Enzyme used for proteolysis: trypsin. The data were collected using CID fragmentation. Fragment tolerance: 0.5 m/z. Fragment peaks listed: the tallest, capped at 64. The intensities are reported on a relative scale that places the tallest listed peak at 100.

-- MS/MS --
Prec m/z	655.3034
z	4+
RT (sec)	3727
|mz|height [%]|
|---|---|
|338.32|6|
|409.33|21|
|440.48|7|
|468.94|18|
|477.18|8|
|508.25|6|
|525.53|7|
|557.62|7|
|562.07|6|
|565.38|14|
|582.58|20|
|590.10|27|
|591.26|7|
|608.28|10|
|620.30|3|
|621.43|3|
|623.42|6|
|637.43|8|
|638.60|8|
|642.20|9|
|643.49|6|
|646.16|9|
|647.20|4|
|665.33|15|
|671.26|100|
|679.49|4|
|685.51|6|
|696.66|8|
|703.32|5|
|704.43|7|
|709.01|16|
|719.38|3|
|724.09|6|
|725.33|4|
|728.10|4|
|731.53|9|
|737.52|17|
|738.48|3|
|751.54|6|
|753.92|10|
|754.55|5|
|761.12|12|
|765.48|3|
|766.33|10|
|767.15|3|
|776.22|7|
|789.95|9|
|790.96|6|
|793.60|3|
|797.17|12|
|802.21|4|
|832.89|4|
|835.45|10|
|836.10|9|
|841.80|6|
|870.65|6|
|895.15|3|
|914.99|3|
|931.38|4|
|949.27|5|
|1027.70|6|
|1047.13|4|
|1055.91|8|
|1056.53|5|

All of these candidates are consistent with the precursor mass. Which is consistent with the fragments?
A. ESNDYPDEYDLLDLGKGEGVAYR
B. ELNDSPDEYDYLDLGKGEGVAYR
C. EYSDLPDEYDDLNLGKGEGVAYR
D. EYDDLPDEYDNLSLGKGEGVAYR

C (EYSDLPDEYDDLNLGKGEGVAYR).

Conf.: 0.99
Peak labels: 338.32: y2; 409.33: y3; 508.25: y4; 565.38: y5; 751.54: y7; 468.94: y9++; 582.58: y11++; 696.66: y13++; 753.92: y14++; 835.45: y15++; 671.26: y18+++; 709.01: y19+++; 608.28: b5; 477.18: b4-H2O; 931.38: b8-H2O